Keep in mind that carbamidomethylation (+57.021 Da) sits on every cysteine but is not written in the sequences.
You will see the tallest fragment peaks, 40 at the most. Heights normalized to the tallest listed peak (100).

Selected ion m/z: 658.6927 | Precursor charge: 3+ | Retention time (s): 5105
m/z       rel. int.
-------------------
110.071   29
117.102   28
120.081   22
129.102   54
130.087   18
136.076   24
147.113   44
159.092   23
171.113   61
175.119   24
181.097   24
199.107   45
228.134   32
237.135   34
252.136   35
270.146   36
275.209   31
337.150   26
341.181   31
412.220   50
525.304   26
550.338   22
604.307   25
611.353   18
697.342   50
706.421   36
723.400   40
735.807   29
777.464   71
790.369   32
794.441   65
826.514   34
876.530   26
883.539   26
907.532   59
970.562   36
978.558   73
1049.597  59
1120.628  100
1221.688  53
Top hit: not identified

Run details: The digesting enzyme was trypsin. Fragmentation used: HCD.